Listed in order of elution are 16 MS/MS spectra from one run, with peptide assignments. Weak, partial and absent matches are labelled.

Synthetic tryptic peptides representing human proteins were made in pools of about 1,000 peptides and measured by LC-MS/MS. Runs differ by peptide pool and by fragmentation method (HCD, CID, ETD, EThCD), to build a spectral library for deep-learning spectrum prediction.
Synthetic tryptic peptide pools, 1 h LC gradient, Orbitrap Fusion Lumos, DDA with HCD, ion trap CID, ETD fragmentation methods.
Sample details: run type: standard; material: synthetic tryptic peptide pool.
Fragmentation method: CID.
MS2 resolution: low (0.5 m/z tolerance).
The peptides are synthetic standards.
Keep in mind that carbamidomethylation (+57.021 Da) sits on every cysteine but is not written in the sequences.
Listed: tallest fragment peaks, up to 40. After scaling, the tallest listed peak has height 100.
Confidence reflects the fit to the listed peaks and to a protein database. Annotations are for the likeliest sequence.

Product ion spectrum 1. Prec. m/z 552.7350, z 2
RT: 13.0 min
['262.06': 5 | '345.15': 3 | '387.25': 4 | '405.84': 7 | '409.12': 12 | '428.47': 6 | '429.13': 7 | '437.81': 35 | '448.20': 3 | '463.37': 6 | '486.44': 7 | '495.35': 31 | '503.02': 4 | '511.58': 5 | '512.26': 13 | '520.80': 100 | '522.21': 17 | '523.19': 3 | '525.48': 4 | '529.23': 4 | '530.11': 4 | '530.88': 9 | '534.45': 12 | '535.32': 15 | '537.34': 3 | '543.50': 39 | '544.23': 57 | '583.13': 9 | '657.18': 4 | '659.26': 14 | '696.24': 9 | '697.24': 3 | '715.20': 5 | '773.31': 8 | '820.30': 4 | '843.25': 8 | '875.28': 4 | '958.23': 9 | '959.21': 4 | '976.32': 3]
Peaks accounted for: precursor-18^2 543.50, y7^2 437.81, y8^2 495.35, y4 522.21, y5 659.26, y3 409.12, b6 696.24, b8 958.23, b5 583.13, b7 843.25, y6 773.31, y2 262.06, b8+i 959.21, y6^2 387.25, y4+i 523.19, b6+i 697.24
Candidate peptides: {"DDTNHIM(ox)DK": "99%"}
Error: +0.1 ppm | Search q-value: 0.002 | Order not shown by the fragments: none

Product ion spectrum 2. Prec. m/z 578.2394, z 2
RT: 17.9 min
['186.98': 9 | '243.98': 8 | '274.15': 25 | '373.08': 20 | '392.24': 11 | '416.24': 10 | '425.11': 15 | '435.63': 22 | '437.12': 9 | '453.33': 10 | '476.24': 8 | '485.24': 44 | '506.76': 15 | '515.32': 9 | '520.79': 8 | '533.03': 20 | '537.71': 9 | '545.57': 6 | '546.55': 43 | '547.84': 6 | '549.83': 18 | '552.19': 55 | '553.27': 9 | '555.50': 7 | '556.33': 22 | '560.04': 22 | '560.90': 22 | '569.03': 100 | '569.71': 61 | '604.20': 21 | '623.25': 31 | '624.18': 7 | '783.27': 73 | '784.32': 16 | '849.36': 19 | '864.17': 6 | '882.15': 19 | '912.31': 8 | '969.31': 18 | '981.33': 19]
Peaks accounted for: precursor-18^2 569.03, y6 783.27, y4 552.19, y8^2 485.24, y5 623.25, y2 274.15, b6 604.20, b5 533.03, b4 373.08, b9 981.33, b8 882.15, y8 969.31, y6+i 784.32, y6^2 392.24, b2 186.98, y3 437.12, y4+i 553.27, y8-18^2 476.24, y7 912.31, y9^2 520.79, b3 243.98, y5+i 624.18, b8-18 864.17
Candidate peptides: {"DAGECAN(deam)YVR": "98%"}
Error: -1.7 ppm | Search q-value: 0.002 | Order not shown by the fragments: none

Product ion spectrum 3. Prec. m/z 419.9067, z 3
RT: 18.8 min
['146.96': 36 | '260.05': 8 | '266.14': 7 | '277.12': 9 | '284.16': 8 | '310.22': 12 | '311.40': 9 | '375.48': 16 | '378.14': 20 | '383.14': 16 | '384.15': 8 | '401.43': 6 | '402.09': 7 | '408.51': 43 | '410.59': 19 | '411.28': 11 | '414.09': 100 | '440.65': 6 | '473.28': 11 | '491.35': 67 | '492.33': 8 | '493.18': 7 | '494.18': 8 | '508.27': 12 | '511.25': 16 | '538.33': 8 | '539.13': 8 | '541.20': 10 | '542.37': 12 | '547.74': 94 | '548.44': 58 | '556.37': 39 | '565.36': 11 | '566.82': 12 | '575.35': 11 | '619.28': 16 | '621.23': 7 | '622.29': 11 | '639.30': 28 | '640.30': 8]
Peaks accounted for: precursor-18^3 414.09, y9^2 547.74, y8^2 491.35, b9^2 556.37, y1 146.96, y5 639.30, b3 378.14, y4 511.25, y3 383.14, b5 619.28, b5^2 310.22, y5-17 622.29, b4-18 473.28, b2 277.12, y2 284.16, y4-17 494.18, y5+i 640.30, y2-18 266.14, y7^2 440.65
Candidate peptides: {"(+26)-HLTLQQQVHK": "90%"}
Error: -0.5 ppm | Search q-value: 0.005 | Order not shown by the fragments: L4-Q5

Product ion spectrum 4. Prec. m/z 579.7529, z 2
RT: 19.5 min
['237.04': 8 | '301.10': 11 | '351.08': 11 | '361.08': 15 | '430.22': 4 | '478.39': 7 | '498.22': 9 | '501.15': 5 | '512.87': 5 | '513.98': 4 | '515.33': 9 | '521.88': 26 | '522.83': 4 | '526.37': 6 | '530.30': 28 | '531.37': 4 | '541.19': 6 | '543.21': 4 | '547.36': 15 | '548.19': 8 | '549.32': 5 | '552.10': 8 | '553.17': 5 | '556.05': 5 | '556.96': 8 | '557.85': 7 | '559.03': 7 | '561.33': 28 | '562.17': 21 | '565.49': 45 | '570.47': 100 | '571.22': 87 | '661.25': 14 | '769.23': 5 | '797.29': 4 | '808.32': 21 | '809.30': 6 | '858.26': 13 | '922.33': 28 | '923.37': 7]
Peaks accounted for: precursor-18^2 570.47, y9^2 530.30, y8 922.33, y7 808.32, y6 661.25, b7 858.26, b3 351.08, y3 301.10, b4 498.22, b2 237.04, y8+i 923.37, y7+i 809.30, y5 501.15, y4 430.22
Candidate peptides: {"(ac)-GHNFCAEGPK": "80%"}

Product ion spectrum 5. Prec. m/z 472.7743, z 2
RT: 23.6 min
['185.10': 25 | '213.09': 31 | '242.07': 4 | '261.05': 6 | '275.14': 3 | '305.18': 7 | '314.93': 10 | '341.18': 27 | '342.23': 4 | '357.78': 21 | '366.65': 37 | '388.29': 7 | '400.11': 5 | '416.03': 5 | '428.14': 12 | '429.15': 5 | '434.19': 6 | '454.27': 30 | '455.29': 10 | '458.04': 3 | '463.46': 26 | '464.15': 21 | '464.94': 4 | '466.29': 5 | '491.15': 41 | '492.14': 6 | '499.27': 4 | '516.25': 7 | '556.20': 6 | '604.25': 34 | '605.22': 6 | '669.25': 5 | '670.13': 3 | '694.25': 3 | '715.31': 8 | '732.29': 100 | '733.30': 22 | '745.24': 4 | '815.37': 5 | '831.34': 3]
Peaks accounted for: y7 732.29, y5 491.15, y7^2 366.65, y6 604.25, b2 213.09, b4 454.27, b3 341.18, a2 185.10, y7+i 733.30, y7-18^2 357.78, b4+i 455.29, y7-17 715.31, y3 305.18, y6+i 605.22, y5+i 492.14, y4 434.19, y8 831.34
Candidate peptides: {"LVQLGETGK": "99%"}
Error: +0.2 ppm | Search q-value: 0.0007 | Order not shown by the fragments: T7-K9

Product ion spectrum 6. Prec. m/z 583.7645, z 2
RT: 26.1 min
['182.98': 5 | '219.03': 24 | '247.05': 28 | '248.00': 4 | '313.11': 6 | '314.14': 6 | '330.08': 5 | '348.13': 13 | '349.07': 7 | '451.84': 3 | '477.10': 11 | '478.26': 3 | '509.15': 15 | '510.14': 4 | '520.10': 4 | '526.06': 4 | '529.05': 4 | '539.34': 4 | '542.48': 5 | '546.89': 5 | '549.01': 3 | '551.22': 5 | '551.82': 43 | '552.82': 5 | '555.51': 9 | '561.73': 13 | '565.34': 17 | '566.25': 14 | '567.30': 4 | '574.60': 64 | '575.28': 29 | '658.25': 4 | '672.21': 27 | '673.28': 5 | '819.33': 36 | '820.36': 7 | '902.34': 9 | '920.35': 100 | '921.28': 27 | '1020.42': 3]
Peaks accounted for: y7 920.35, precursor-18^2 574.60, y6 819.33, b2 247.05, y7+i 921.28, y5 672.21, a2 219.03, y4 509.15, b3 348.13, b4-18 477.10, y7-18 902.34, y6+i 820.36, b3-18 330.08, y5+i 673.28, b5 658.25, b4-18+i 478.26, b8 1020.42
Candidate peptides: {"M(ox)VTFYCTTK": "99%"}
Error: -0.3 ppm | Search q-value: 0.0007 | Order not shown by the fragments: M1-V2, C6-T8

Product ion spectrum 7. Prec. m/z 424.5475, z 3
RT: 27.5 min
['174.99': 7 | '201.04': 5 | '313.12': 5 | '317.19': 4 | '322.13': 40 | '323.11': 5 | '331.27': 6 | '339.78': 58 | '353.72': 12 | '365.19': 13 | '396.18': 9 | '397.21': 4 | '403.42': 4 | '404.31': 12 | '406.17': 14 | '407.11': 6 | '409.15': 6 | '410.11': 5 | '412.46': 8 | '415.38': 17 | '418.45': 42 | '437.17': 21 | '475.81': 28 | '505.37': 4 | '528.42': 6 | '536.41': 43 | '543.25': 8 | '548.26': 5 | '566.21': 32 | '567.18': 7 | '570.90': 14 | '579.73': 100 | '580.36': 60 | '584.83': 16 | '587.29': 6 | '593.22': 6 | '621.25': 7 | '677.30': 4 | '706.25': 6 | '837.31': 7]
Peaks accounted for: y9^2 579.73, y8^2 536.41, y2 322.13, y4 566.21, b8^2 475.81, y3 437.17, y9-18^2 570.90, y6-17^2 or y6-18^2 406.17, y5^2 365.19, b6^2 353.72, b5 543.25, y4+i 567.18, y1 174.99, b7-18^2 409.15, b6 706.25, b2 201.04, y4-18 548.26
Candidate peptides: {"ISKDVYEN(deam)FR": "99%"}
Error: +1.0 ppm | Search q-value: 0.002 | Order not shown by the fragments: K3-V5

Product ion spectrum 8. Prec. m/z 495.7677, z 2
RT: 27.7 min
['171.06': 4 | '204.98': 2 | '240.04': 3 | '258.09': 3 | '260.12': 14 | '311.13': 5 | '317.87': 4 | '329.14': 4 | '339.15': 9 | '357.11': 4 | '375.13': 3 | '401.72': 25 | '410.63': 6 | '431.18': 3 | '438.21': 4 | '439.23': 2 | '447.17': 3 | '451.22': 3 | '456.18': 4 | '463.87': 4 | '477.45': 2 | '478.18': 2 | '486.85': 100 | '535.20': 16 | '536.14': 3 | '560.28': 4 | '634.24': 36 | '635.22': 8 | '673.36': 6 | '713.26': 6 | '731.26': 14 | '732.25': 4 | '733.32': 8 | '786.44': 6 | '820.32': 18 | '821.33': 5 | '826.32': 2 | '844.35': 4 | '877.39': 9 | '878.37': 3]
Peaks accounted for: precursor-18^2 486.85, y5 634.24, y7-18^2 401.72, y7 820.32, y4 535.20, b7 731.26, y2 260.12, y8 877.39, b4-18 339.15, y5+i 635.22, y6 733.32, y7^2 410.63, b7-18 713.26, y7+i 821.33, b8 844.35, b5-18 438.21, b5 456.18, a4 329.14, b2 171.06, b7+i 732.25, b3 258.09, y8+i 878.37, b3-18 240.04, y4+i 536.14, y3 375.13, b8-18 826.32
Candidate peptides: {"LGSVVCDIK": "99%"}
Error: -0.7 ppm | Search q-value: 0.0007 | Order not shown by the fragments: none

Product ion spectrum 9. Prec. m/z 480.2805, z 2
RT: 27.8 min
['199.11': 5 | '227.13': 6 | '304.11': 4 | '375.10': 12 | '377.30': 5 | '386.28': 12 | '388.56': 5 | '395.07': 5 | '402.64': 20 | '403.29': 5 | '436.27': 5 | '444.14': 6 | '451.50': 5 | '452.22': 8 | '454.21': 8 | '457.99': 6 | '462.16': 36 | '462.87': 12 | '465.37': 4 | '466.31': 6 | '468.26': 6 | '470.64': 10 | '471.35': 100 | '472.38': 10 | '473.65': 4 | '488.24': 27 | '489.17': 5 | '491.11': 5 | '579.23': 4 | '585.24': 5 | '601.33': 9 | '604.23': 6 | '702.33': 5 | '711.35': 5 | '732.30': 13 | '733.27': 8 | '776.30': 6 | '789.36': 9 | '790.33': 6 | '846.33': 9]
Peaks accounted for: precursor-18^2 471.35, y4 488.24, y7-18^2 386.28, y3 375.10, y8 846.33, y7 789.36, y5 601.33, b5-18 454.21, y4+i 489.17, b6 585.24, y6 702.33, y2 304.11
Candidate peptides: {"LGSTILAER": "99%"}
Error: +1.8 ppm | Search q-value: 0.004 | Order not shown by the fragments: E8-R9

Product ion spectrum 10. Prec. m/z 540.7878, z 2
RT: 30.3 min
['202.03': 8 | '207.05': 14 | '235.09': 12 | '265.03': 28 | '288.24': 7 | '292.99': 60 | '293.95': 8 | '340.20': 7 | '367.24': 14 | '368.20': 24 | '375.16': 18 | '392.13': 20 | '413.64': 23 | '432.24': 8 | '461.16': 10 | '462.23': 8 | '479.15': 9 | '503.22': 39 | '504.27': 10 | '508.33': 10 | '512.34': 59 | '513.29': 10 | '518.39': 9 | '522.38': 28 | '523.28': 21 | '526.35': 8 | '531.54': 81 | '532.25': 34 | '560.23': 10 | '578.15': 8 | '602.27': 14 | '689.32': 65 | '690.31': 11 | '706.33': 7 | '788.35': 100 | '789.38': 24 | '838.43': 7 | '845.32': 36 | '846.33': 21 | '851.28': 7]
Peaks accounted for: y7 788.35, precursor-18^2 531.54, y6 689.32, b2 292.99, y4 503.22, a2 265.03, y7+i 789.38, b3 392.13, y3 375.16, y5 602.27, y6+i 690.31, y4+i 504.27, b5-18 560.23, b4-18 461.16, b4 479.15, b5 578.15, b6 706.33, y2 288.24
Candidate peptides: {"YEVSVQSLR": "99%"}
Error: -0.1 ppm | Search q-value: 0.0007 | Order not shown by the fragments: Y1-E2, L8-R9

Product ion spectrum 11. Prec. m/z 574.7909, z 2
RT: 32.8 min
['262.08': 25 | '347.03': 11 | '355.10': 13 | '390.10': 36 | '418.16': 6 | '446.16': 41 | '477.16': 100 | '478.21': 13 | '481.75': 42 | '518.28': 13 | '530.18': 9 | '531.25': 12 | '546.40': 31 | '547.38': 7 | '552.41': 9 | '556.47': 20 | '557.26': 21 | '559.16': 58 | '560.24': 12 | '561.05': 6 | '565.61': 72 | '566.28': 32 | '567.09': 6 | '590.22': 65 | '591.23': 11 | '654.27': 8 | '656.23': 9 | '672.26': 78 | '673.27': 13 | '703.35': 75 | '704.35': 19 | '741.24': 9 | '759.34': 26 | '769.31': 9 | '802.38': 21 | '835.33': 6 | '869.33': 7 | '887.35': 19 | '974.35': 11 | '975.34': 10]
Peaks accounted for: y4 477.16, b6 672.26, y6 703.35, precursor-18^2 565.61, y5 590.22, b5 559.16, y8^2 481.75, b4 446.16, y3 390.10, b7 759.34, y2 262.08, y7 802.38, b8 887.35, y6+i 704.35, y4+i 478.21, b6+i 673.27, b5+i 560.24, y5+i 591.23, b3 347.03, b9 974.35, b7-18 741.24, b6-18 654.27, b8-18 869.33, a4 418.16
Candidate peptides: {"N(deam)ACVLLSQSR": "99%"}
Error: +1.5 ppm | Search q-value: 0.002 | Order not shown by the fragments: N1-A2

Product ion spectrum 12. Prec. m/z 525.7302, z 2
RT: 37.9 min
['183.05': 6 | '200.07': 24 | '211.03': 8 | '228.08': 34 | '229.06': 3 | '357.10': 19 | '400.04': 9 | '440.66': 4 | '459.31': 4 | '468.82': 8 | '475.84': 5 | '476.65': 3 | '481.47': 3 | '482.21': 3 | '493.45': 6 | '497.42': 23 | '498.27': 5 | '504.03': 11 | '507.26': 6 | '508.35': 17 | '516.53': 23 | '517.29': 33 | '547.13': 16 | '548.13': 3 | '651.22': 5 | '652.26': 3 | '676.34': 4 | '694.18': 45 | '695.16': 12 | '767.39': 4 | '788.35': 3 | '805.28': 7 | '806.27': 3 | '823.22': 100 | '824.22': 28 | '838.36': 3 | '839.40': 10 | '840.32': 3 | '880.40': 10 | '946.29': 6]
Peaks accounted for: y6 823.22, y5 694.18, b2 228.08, y6+i 824.22, a2 200.07, precursor-18^2 516.53, b3 357.10, y4 547.13, y5+i 695.16, b4 504.03, y3 400.04, b2-17 211.03, y7^2 468.82, y6-18 805.28, b5 651.22, y4+i 548.13, y6-18+i 806.27, b5+i 652.26, b6 788.35
Candidate peptides: {"NLEFFHED": "99%"}
Error: +0.4 ppm | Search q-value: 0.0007 | Order not shown by the fragments: E7-D8

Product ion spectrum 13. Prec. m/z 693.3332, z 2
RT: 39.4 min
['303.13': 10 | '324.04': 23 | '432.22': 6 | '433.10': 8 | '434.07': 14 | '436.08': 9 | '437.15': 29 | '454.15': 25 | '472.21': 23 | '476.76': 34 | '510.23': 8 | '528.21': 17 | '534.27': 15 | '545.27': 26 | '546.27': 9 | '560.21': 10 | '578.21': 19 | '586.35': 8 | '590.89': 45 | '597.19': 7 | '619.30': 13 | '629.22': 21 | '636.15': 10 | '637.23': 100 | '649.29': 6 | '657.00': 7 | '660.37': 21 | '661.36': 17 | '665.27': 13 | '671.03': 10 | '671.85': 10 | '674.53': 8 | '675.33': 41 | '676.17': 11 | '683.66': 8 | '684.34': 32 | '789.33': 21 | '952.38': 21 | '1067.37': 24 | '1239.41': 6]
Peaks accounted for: y9^2 590.89, y7^2 476.76, precursor-18^2 684.34, y4 545.27, y8 1067.37, y7 952.38, y5 660.37, y6 789.33, y4-17 528.21, y8^2 534.27, b3 434.07, y2 303.13, y4+i 546.27, b4 597.19, y3 432.22, b9 1239.41
Candidate peptides: {"(ac)-YLDYEDLERK": "90%"}
Error: +0.6 ppm | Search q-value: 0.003 | Order not shown by the fragments: none

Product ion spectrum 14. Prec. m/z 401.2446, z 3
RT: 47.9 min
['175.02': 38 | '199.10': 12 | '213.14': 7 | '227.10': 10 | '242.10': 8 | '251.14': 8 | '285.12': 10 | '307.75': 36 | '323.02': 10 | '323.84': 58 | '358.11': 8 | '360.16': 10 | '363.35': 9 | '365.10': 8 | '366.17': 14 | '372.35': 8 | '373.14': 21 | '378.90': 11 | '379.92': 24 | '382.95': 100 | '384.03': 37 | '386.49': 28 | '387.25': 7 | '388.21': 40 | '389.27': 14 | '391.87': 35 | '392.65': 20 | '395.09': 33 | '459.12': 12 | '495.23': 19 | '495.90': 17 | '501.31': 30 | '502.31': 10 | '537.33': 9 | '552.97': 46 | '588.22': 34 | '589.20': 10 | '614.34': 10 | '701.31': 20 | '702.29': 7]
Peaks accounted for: y9^2 552.97, y3 388.21, y5^2 307.75, b5 588.22, y4 501.31, b6 701.31, y8^2 495.23, y3+i 389.27, b4 459.12, y5 614.34, b3 360.16, y4+i 502.31, b5+i 589.20, y4^2 251.14, y6^2 372.35, b6+i 702.29, b2 213.14
Candidate peptides: {"PDFVELLLKK": "99%"}
Error: +0.1 ppm | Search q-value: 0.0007 | Order not shown by the fragments: L8-K10

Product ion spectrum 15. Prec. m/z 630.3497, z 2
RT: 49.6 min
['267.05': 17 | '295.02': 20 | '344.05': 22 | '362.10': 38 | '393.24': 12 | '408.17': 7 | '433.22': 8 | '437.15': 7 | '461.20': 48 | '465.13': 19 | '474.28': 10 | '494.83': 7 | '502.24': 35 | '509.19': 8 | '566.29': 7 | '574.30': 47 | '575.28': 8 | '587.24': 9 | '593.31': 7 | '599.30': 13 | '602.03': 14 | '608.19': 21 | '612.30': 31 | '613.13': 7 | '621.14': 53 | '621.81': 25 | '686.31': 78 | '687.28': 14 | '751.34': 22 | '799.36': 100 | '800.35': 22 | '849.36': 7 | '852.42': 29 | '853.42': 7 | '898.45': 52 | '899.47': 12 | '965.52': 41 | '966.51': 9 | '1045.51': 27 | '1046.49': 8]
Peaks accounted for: y7 799.36, y6 686.31, precursor-18^2 621.14, y8 898.45, b4 461.20, b5 574.30, b3 362.10, y9 1045.51, b3-18 344.05, y7+i 800.35, y5^2 295.02, y6+i 687.28, y8+i 899.47, y9+i 1046.49, a4 433.22, b5+i 575.28
Candidate peptides: {"(+26)-TSFVLPLEEAK": "90%"}
Error: +3.1 ppm | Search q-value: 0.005 | Order not shown by the fragments: T1-S2, L7-K11

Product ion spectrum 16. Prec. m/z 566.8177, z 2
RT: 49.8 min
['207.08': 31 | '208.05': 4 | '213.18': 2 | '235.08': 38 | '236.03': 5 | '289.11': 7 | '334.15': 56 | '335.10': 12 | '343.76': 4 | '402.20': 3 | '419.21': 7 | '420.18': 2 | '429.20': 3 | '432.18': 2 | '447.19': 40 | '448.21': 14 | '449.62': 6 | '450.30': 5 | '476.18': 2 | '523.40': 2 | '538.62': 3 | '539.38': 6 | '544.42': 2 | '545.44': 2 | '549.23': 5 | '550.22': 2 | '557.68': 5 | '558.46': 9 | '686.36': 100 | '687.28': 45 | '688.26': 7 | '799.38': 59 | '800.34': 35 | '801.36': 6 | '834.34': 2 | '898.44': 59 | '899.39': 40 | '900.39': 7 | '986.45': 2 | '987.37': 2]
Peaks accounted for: y6 686.36, y8 898.44, y7 799.38, b3 334.15, y6+i 687.28, b4 447.19, y8+i 899.39, b2 235.08, y7+i 800.34, a2 207.08, b4+i 448.21, a4 419.21, precursor-18^2 557.68, y6^2 343.76, b4-18 429.20, b5 544.42, y9^2 523.40, y4 476.18, b9 986.45
Candidate peptides: {"SFVLPLEEAK": "99%"}
Error: +2.9 ppm | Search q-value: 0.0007 | Order not shown by the fragments: E7-A9